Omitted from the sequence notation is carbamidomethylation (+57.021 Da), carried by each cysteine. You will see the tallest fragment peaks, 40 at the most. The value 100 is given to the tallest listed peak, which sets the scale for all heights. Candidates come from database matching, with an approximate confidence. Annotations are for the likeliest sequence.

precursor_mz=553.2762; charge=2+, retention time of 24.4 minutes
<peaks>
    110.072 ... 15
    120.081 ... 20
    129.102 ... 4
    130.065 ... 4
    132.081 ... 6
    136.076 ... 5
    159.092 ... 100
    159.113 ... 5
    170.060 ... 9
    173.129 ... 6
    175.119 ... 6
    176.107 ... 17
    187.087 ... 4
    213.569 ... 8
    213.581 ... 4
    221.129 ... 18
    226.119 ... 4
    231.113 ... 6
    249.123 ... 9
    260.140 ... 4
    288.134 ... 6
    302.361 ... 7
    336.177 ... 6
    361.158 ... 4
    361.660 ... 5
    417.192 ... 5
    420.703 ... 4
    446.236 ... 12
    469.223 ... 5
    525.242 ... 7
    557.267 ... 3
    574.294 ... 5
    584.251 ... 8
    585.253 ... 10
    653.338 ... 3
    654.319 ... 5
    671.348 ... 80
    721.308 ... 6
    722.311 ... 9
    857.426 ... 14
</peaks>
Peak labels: y4 446.236, y5 +Q 574.294, y6 +P 671.348, y6++ 336.177, y7 +W 857.426, b2 +FT 249.123, y1-H2O 129.102, y5-NH3 557.267, y6-NH3 654.319, y7-NH3++ 420.703, b2-H2O 231.113, b3-H2O 417.192, a2 221.129, internal PQ 226.119, internal TW-CO 260.140, internal TW 288.134, internal PQNNA 525.242, imm F 120.081, imm W 159.092
ID: FTWPQNNAK - 0.99
Mods: none
Molecular formula: C51H72N14O14
Calculated mass: 1104.5352 Da
Precursor mass error: +2.4 ppm
Neutral mass: 1104.538 Da

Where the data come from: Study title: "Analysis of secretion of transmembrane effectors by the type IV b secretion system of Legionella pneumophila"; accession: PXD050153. Organism of origin: Legionella pneumophila. Peptides were generated by digestion with trypsin. Acquired on Q Exactive with HCD.